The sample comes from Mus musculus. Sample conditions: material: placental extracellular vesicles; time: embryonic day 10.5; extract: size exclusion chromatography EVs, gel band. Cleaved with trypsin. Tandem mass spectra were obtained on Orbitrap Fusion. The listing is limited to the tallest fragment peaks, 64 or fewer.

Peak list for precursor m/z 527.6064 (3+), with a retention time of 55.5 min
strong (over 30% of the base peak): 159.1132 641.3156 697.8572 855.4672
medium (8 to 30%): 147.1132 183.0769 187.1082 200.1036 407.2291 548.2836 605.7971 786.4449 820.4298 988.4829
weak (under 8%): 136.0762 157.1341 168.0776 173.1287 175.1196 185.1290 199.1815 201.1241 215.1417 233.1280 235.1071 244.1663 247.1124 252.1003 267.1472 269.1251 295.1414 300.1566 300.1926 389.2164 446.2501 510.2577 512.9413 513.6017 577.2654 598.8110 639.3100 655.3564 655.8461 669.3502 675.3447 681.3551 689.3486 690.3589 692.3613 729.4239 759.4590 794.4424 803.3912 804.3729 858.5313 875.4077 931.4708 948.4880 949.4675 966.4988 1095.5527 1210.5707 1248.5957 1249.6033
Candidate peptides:
1. SVLADFQQREPYK, probability 0.99
Mods: none; Calculated mass: 1579.7995 Da; Matched intensity: 58%; Bonds covered: 8 of 12; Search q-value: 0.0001; Source protein: Cartilage-associated protein (Crtap, Q9CYD3); Taxon: Mus musculus; Measured neutral mass: 1579.797 Da; Stretches of unproven order: S1-V2, Q8-E10, P11-Y12
Ions assigned: 136.0762 immonium Y | 147.1132 y(1) | 157.1341 internal LA-CO | 159.1132 a(2) | 185.1290 internal LA | 187.1082 b(2) | 300.1566 internal LAD | 300.1926 b(3) | 389.2164 y(3)-H2O | 407.2291 y(3) | 548.2836 y(8)++ | 605.7971 y(9)++ | 641.3156 y(10)++ | 675.3447 y(5)-NH3 | 689.3486 y(11)-NH3++ | 697.8572 y(11)++ | 820.4298 y(6) | 931.4708 y(7)-NH3 | 948.4880 y(7) | 1095.5527 y(8) | 1210.5707 y(9)